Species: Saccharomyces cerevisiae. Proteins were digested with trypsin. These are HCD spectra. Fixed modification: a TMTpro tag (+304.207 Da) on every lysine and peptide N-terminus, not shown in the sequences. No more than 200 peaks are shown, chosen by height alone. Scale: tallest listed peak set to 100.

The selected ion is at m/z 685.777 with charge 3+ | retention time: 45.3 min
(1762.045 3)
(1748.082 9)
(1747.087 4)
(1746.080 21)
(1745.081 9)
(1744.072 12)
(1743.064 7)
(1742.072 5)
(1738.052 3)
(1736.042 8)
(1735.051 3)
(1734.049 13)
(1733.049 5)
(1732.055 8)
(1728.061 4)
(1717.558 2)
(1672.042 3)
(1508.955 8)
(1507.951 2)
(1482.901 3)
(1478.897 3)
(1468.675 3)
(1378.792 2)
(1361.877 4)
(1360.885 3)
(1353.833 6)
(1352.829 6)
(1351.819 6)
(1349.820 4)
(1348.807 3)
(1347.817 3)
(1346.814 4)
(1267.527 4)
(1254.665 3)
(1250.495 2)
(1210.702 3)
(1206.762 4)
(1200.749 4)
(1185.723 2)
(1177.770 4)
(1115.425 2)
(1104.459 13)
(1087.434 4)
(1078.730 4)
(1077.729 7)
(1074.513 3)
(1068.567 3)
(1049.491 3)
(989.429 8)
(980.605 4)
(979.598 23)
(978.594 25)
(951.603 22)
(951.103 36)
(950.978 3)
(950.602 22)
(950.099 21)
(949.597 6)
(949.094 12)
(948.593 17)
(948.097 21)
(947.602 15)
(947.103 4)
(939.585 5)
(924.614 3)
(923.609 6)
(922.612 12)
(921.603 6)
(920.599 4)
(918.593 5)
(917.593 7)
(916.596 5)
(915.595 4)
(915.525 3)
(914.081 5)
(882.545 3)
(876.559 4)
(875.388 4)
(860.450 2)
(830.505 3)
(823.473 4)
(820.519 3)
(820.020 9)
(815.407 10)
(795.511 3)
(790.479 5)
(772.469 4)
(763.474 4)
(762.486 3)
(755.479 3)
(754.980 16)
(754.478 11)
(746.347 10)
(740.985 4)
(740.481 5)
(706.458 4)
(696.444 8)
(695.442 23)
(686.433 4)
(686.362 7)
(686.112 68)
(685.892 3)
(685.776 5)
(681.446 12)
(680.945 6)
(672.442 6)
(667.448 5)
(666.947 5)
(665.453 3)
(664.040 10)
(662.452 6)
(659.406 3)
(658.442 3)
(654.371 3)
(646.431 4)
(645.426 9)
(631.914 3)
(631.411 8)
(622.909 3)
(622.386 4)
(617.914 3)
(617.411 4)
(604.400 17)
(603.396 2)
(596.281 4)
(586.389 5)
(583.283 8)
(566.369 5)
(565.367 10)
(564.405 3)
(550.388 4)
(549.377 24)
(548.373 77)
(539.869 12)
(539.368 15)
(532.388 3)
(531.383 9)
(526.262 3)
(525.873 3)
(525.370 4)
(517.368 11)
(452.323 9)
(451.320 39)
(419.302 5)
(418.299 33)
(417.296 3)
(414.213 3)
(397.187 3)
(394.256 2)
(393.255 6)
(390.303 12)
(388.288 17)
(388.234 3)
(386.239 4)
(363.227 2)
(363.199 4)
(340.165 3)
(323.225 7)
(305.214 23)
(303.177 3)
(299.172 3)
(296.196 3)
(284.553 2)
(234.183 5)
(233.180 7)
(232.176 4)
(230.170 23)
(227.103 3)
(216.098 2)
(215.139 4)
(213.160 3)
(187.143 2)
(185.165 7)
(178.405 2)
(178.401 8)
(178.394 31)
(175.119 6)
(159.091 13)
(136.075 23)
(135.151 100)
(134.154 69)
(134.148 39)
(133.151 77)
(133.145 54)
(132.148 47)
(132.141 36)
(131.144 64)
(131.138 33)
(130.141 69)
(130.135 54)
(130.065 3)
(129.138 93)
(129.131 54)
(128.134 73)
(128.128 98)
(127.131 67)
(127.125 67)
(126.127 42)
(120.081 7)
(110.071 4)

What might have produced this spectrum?
LLNKPSVFPK, 0.99

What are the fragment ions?
451.32 y1, 548.37 y2, 695.44 y3, 978.59 y6, 418.30 b1, 531.38 b2, 645.43 b3, 1077.73 b4, 539.37 b4^2, 631.41 b6^2, 1360.89 b7, 680.95 b7^2, 1507.95 b8, 754.48 b8^2, 390.30 a1, 685.78 prec^3, 120.08 immonium F, 305.21 cleaved tag, 126.13 reporter, 127.13 reporter, 127.13 reporter, 128.13 reporter, 128.13 reporter, 129.13 reporter, 129.14 reporter, 130.14 reporter, 130.14 reporter, 131.14 reporter, 131.14 reporter, 132.14 reporter, 132.15 reporter, 133.15 reporter, 133.15 reporter, 134.15 reporter, 134.15 reporter, 135.15 reporter, 419.30 b1+i, 452.32 y1+i, 532.39 b2+i, 539.87 b4^2+i, 549.38 y2+i, 631.91 b6^2+i, 646.43 b3+i, 696.44 y3+i, 754.98 b8^2+i, 755.48 b8^2+2i, 979.60 y6+i, 980.61 y6+2i, 1078.73 b4+i, 1361.88 b7+i

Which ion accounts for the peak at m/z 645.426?
That's b3 at m/z 645.426, in other words the first 3 residues (LLN), charge 1+.

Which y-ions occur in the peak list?
y1, y2, y3 and y6.